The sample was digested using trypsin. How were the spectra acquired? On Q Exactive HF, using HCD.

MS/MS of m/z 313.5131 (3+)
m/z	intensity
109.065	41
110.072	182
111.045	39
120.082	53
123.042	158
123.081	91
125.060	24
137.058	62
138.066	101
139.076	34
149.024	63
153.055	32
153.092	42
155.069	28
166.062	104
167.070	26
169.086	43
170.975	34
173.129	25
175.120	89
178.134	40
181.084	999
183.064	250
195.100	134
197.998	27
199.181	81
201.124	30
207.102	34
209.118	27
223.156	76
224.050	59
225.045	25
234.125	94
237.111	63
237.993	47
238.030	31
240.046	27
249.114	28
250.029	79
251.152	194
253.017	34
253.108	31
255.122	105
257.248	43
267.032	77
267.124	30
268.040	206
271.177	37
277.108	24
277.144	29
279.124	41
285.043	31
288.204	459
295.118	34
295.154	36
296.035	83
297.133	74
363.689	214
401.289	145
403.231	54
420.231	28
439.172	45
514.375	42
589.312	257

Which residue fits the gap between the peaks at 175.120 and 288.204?
Between the peaks lies a gap of 113.084, matching leucine or isoleucine (L/I), for which the residue mass is 113.084.

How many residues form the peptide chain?
7 amino acid residues.

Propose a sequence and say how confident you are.
1) VLHWDLR | 99%

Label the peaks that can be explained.
ion	m/z
y1 +R	175.12
y2 +L	288.20
y3 +D	403.23
y4 +W	589.31
y5(2+) +H	363.69
y6(2+) +L	420.23
y2-NH3	271.18
internal HWD	439.17
Imm-H	110.07

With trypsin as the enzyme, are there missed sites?
The peptide contains none.

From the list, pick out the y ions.
y1, y2, y3, y4, y5 and y6.

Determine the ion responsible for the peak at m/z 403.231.
m/z 403.231: y3, the last 3 residues (DLR), charge 1+.